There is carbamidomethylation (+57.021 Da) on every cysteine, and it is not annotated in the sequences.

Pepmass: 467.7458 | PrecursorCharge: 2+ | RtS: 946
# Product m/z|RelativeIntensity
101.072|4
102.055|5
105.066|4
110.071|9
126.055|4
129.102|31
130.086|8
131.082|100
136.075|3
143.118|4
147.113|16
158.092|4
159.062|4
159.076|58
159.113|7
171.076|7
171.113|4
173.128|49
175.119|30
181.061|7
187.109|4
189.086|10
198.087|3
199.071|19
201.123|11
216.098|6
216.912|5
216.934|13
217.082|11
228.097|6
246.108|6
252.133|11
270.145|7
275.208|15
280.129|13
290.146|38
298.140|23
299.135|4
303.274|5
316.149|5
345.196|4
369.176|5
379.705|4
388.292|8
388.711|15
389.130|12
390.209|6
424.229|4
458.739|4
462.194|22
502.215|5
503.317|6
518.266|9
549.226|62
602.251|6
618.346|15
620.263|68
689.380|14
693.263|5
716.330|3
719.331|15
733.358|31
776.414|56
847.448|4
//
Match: SASADDIKK
Chance of being right: 99%
Formula: C38H67N11O16
Share of listed intensity explained: 41%
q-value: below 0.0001
Protein's organism: Homo sapiens
Stretches of unproven order: none
Peak identities:
129.102,y1-H2O
130.086,y1-NH3
131.082,a2
147.113,y1
159.076,b2
228.097,b3-H2O
246.108,b3
275.208,y2
299.135,b4-H2O
345.196,y6++
379.705,y7-H2O++
388.292,y3
388.711,y7++
389.130,internal SADD
424.229,y8++
458.739,parent-H2O++
503.317,y4
618.346,y5
689.380,y6
776.414,y7
847.448,y8

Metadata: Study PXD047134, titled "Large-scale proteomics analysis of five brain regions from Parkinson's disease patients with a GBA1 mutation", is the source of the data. The material is from Homo sapiens. Experimental condition: material: brain tissue; clinical group: idiopathic Parkinson's disease. Proteins were digested with trypsin. Mass spectrometer: Q Exactive HF. Fragmentation method: HCD.